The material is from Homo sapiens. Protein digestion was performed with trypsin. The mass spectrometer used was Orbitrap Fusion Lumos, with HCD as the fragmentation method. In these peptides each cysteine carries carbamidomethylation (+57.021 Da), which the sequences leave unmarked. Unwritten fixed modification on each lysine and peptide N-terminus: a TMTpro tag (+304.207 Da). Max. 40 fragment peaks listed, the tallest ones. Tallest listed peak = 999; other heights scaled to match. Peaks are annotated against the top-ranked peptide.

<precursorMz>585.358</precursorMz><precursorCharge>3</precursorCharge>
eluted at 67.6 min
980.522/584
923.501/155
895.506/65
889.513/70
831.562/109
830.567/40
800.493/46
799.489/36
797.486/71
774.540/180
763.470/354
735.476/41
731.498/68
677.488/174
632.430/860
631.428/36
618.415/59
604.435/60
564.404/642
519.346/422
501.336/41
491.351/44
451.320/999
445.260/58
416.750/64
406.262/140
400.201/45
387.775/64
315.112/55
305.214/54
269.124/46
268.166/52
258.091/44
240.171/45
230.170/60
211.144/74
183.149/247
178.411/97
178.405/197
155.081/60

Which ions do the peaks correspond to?
451.320,y1
564.404,y2
677.488,y3
774.540,y4
387.775,y4^2+
831.562,y5
406.262,b1
519.346,b2
632.430,b3
763.470,b4
923.501,b5
980.522,b6
501.336,b2-18
491.351,a2
604.435,a3
735.476,a4
895.506,a5
155.081,int. GP
183.149,int. PL-28
211.144,int. PL
268.166,int. GPL
315.112,int. CGP
305.214,tag ion

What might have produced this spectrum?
{"TILMCGPLIK": "99%"}

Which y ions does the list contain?
y1, y2, y3, y4 and y5.

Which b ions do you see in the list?
b1, b2, b3, b4, b5 and b6.

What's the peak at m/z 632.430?
Ion: b3. m/z: 632.430. Corresponds to the first 3 residues (TIL), charge 1+.

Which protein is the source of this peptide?
Proline-, glutamic acid- and leucine-rich protein 1 (PELP1, Q8IZL8), residues 532 to 541.